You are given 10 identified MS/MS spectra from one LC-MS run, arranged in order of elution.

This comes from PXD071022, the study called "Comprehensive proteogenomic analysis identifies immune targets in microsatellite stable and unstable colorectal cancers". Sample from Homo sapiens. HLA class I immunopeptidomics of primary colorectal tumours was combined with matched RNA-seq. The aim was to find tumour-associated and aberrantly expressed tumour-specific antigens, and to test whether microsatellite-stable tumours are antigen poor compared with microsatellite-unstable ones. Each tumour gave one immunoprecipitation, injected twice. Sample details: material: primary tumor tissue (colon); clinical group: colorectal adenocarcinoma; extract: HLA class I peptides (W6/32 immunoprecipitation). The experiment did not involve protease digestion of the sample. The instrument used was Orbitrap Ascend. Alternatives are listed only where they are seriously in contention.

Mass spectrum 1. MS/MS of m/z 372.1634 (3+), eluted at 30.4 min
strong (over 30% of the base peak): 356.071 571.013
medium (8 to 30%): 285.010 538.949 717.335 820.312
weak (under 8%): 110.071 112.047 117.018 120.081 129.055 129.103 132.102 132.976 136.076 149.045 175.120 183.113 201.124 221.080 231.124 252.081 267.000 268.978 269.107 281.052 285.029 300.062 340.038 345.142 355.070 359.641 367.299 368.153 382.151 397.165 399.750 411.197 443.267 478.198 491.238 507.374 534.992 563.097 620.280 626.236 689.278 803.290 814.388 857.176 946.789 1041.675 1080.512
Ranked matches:
#1 MHQDNHGYI, probability 90%
Fragment matches:
- 110.07: immonium H
- 132.10: y1
- 136.08: immonium Y
- 269.11: b2
- 382.15: b6^2+
- 397.17: b3
- 626.24: b5
- 803.29: b7-NH3
- 820.31: b7

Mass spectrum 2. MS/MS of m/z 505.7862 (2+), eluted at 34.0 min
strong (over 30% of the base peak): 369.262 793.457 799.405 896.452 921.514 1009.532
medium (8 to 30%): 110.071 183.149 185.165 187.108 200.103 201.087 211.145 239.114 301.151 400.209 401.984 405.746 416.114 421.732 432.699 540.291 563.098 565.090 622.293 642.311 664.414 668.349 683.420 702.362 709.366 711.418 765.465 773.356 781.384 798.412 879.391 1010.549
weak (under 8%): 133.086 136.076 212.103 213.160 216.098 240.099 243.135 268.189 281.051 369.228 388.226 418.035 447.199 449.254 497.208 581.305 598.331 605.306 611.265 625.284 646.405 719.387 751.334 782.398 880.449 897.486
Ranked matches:
#1 LVRPPTEQA, probability 99%
Fragment matches:
- 185.17: a2
- 200.10: y2-H2O
- 201.09: y2-NH3
- 213.16: b2
- 369.26: b3
- 388.23: b7-H2O^2+
- 625.28: y6-NH3
- 642.31: y6
- 646.41: b6-H2O
- 664.41: b6
- 765.47: a7
- 781.38: y7-NH3
- 793.46: b7
- 798.41: y7
- 880.45: y8-NH3
- 897.49: y8
- 921.51: b8

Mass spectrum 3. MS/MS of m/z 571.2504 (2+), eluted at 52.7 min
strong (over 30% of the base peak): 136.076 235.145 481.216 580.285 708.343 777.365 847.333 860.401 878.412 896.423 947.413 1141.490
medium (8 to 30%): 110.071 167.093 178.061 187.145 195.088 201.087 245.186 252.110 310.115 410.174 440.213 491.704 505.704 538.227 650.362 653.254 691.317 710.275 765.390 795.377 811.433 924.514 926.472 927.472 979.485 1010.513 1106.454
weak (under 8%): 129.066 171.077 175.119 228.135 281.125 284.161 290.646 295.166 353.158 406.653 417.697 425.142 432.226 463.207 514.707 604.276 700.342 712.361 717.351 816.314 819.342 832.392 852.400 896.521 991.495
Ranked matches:
#1 GHDDLGDHYL, probability 99%
Fragment matches:
- 110.07: immonium H
- 136.08: immonium Y
- 167.09: a2
- 195.09: b2
- 295.17: y2
- 310.12: b3
- 425.14: b4
- 432.23: y3
- 505.70: b9^2+
- 538.23: b5
- 604.28: y5
- 710.28: b7
- 717.35: y6
- 819.34: a8
- 832.39: y7
- 847.33: b8
- 947.41: y8
- 1141.49: parent
Likely also present: NHTQVQSTLL (2+, m/z 570.80): y2 245.19, b2 252.11, b3 353.16, b4 481.22, b5 580.29, b6 708.34, b7 795.38, b8 896.42

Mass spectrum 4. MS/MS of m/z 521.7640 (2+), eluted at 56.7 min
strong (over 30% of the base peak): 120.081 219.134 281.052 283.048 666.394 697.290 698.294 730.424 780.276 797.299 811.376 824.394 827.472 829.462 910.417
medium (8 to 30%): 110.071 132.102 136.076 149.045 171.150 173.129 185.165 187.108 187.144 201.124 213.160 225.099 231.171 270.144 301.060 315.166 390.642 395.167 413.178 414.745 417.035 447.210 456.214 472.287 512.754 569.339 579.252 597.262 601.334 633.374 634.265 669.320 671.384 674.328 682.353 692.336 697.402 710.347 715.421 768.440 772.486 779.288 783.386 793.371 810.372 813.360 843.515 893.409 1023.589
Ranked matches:
#1 SHSTPSLNSL, probability 99%
Fragment matches:
- 110.07: immonium H
- 132.10: y1
- 201.12: y2-H2O
- 219.13: y2
- 225.10: b2
- 315.17: y3-H2O
- 395.17: b4-H2O
- 413.18: b4
- 447.21: b9-H2O^2+
- 456.21: b9^2+
- 512.75: parent-H2O^2+
- 579.25: b6-H2O
- 597.26: b6
- 682.35: a7
- 692.34: b7-H2O
- 710.35: b7
- 824.39: b8
- 893.41: b9-H2O

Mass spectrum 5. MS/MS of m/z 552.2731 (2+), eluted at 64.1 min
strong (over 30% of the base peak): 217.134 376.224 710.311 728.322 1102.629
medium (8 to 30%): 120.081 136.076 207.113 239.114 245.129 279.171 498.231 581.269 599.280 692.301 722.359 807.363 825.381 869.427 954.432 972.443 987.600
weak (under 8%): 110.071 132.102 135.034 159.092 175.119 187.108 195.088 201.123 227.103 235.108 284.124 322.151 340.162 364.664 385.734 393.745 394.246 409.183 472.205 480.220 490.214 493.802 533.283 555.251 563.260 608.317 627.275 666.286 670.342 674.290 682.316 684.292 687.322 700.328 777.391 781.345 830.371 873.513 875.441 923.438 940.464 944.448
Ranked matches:
#1 THTSATEPFL, probability 99%
Fragment matches:
- 110.07: immonium H
- 120.08: immonium F
- 132.10: y1
- 217.13: int(PF-CO)
- 227.10: int(EP)
- 239.11: b2
- 245.13: int(PF)
- 279.17: y2
- 322.15: b3-H2O
- 340.16: b3
- 364.66: b7^2+
- 376.22: y3
- 409.18: b4-H2O
- 480.22: b5-H2O
- 498.23: b5
- 581.27: b6-H2O
- 599.28: b6
- 700.33: a7
- 710.31: b7-H2O
- 728.32: b7
- 807.36: b8-H2O
- 825.38: b8
- 944.45: a9
- 954.43: b9-H2O
- 972.44: b9

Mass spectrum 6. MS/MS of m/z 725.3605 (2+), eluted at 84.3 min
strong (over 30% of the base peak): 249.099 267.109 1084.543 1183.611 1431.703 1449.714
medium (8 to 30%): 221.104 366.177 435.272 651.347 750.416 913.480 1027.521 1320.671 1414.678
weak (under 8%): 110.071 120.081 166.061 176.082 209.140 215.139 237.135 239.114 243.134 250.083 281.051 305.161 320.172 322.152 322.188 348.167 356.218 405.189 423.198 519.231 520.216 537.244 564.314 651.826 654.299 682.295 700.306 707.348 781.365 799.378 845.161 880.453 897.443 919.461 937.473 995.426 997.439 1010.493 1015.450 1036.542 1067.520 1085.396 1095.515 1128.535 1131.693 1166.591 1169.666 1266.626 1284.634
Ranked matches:
#1 EHVGNYVSELRF, probability 99%
Fragment matches:
- 110.07: immonium H
- 120.08: immonium F
- 209.14: int(HV-CO)
- 215.14: int(EL-CO)
- 237.14: int(HV)
- 239.11: a2
- 243.13: int(EL)
- 249.10: b2-H2O
- 267.11: b2
- 305.16: y2-NH3
- 322.19: y2
- 348.17: b3-H2O
- 366.18: b3
- 405.19: b4-H2O
- 423.20: b4
- 435.27: y3
- 519.23: b5-H2O
- 520.22: b5-NH3
- 537.24: b5
- 564.31: y4
- 651.35: y5
- 682.30: b6-H2O
- 700.31: b6
- 750.42: y6
- 781.37: b7-H2O
- 799.38: b7
- 913.48: y7
- 997.44: b9-H2O
- 1010.49: y8-NH3
- 1015.45: b9
- 1027.52: y8
- 1067.52: y9-NH3
- 1084.54: y9
- 1128.54: b10
- 1166.59: y10-NH3
- 1183.61: y10
- 1266.63: b11-H2O
- 1284.63: b11
- 1320.67: y11
- 1449.71: parent

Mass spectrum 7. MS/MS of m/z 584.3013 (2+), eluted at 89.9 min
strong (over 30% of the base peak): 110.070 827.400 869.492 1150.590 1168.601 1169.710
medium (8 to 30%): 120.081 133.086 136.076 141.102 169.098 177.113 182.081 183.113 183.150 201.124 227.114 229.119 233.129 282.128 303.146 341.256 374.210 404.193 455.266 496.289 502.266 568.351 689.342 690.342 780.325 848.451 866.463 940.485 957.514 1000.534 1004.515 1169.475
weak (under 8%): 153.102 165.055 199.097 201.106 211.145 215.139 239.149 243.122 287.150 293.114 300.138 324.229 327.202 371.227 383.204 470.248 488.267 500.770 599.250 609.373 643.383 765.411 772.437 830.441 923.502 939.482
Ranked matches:
#1 EVLHWVTHF, probability 90%
Fragment matches:
- 110.07: immonium H
- 120.08: immonium F
- 201.12: a2
- 229.12: b2
- 303.15: y2
- 404.19: y3
- 470.25: y7^2+
- 689.34: y5
- 939.48: y7
Likely also present: APMPYLIGVHA (2+, m/z 584.81): b2 169.10, y2 227.11, b3 300.14, y4 383.20, y5 496.29, y6 609.37, y7 772.44, y8 869.49, y9 1000.53

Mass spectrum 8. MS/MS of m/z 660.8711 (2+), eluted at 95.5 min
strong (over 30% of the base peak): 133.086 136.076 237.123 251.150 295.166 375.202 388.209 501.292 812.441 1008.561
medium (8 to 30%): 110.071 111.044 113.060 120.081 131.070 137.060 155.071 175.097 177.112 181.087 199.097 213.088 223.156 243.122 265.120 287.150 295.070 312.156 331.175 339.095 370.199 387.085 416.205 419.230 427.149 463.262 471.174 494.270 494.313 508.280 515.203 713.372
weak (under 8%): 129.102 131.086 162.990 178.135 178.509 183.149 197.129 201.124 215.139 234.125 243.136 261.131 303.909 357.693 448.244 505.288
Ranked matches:
#1 LHHIPDVITYL, probability 99%
Fragment matches:
- 110.07: immonium H
- 136.08: immonium Y
- 197.13: int(IT-H2O)
- 213.09: int(PD)
- 215.14: int(IT)
- 223.16: a2
- 237.12: int(TY-CO)
- 251.15: b2
- 265.12: int(TY)
- 295.17: y2
- 312.16: int(PDV)
- 370.20: b3-H2O
- 388.21: b3
- 463.26: b8^2+
- 501.29: b4
- 713.37: b6
- 812.44: b7
- 1008.56: b9-H2O

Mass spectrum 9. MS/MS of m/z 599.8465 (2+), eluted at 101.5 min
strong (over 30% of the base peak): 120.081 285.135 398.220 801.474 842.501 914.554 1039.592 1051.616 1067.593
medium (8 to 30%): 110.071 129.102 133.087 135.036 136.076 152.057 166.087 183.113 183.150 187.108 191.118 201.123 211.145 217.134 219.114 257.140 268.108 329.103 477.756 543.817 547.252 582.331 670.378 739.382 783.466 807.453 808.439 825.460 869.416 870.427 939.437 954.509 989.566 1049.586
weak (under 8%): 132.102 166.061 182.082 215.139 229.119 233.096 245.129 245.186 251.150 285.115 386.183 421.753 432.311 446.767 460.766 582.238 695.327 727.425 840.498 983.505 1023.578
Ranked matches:
#1 FHLGKIEELL, probability 99%
Fragment matches:
- 110.07: immonium H
- 120.08: immonium F
- 132.10: y1
- 245.19: y2
- 251.15: int(HL)
- 257.14: a2
- 285.14: b2
- 398.22: b3
- 477.76: b8^2+
- 727.43: y6-NH3
- 783.47: y7-H2O
- 801.47: y7
- 807.45: b7-H2O
- 808.44: b7-NH3
- 825.46: b7
- 914.55: y8
- 954.51: b8
- 1039.59: a9
- 1049.59: b9-H2O
- 1051.62: y9
- 1067.59: b9

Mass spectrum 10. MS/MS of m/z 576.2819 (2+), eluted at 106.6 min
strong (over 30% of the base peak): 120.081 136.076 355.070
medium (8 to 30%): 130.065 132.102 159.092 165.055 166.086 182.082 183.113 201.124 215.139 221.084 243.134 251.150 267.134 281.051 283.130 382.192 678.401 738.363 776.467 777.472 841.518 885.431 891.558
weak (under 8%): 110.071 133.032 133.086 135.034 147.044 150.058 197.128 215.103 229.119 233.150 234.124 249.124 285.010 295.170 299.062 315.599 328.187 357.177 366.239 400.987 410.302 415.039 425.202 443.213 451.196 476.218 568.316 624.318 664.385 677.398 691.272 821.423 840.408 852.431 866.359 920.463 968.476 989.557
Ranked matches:
#1 IHMLENFTF, probability 99%
Fragment matches:
- 110.07: immonium H
- 120.08: immonium F
- 166.09: y1
- 249.12: y2-H2O
- 251.15: b2
- 267.13: y2
- 357.18: int(LEN)
- 382.19: b3
- 443.21: b7^2+
- 624.32: b5
- 738.36: b6
- 885.43: b7
- 968.48: b8-H2O